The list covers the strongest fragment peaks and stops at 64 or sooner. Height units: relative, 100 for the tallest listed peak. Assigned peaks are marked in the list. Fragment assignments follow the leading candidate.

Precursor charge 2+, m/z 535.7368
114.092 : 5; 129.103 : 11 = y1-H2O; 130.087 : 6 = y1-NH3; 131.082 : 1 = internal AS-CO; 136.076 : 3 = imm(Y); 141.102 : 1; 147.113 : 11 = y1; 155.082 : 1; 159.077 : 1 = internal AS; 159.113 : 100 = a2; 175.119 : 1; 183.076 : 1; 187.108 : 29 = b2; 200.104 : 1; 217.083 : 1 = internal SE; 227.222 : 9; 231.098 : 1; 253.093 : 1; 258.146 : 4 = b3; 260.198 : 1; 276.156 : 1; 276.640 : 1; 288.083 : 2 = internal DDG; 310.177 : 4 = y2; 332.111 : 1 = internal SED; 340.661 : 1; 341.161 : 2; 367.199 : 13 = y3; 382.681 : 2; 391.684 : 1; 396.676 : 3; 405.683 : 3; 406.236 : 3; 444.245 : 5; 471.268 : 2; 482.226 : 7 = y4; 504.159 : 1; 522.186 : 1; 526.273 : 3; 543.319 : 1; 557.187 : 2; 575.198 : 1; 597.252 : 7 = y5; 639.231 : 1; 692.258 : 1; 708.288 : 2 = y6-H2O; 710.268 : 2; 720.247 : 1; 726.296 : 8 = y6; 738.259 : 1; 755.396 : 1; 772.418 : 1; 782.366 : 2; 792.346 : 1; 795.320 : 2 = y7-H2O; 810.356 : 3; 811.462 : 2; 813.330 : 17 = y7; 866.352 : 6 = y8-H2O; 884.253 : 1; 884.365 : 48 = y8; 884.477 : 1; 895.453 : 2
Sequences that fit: {"SVASEDDGYK": "99%"}
Modified residues: none
Molecular formula: C44H67N11O20
Matched intensity: 78%
Backbone bonds with an ion: 8 of 9
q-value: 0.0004
From protein: Microfibril-associated glycoprotein 4-like (mfap4.14, A0A2R8RUH9)
Location: 139-148
Specificity: one end was not made by the enzyme

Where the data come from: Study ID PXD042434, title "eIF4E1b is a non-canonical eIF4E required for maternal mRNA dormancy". This one is from Danio rerio. Digestion of the proteins employed trypsin. Fragmentation mode: HCD.